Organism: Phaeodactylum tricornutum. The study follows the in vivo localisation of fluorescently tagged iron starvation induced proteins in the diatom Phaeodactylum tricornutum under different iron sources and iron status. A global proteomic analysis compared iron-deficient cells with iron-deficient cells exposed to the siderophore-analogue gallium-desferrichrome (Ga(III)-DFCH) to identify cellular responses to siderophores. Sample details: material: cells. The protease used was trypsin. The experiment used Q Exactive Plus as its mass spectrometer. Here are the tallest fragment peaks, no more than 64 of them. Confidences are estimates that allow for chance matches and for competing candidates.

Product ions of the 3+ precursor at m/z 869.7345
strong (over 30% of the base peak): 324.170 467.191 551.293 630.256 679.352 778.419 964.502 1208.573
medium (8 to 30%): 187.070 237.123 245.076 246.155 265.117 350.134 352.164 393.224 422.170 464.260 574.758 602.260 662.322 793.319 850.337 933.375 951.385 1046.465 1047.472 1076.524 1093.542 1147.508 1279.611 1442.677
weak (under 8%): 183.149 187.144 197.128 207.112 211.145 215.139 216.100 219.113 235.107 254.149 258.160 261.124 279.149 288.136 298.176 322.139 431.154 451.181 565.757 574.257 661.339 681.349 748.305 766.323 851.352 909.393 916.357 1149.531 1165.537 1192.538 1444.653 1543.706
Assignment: [Carbamidomethyl]-FFDYYGTLTYADEWVQSAFAR
Confidence in the match: more likely than not
Runners-up: nothing close
Measured neutral mass: 2606.182 Da
Ion assignments:
| m/z | ion |
|---|---|
| 246.155 | y_2 |
| 393.224 | y_3 |
| 464.260 | y_4 |
| 551.293 | y_5 |
| 679.352 | y_6 |
| 778.419 | y_7 |
| 964.502 | y_8 |
| 1093.542 | y_9 |
| 1208.573 | y_10 |
| 1279.611 | y_11 |
| 1442.677 | y_12 |
| 1543.706 | y_13 |
| 352.164 | b_2 |
| 467.191 | b_3 |
| 630.256 | b_4 |
| 793.319 | b_5 |
| 850.337 | b_6 |
| 951.385 | b_7 |
| 661.339 | y_6-H2O |
| 662.322 | y_6-NH3 |
| 1076.524 | y_9-NH3 |
| 933.375 | b_7-H2O |
| 1046.465 | b_8-H2O |
| 1147.508 | b_9-H2O |
| 324.170 | a_2 |
| 602.260 | a_4 |
| 187.070 | int AD |
| 187.144 | int TL-CO |
| 197.128 | int TL-H2O |
| 207.112 | int YA-CO |
| 215.139 | int TL |
| 216.100 | int QS |
| 219.113 | int AF |
| 235.107 | int YA |
| 237.123 | int TY-CO |
| 245.076 | int DE |
| 265.117 | int TY |
| 322.139 | int YGT |
| 350.134 | int YAD |
| 431.154 | int DEW |
| 451.181 | int TYAD |
| 1047.472 | b_8-H2O 13C |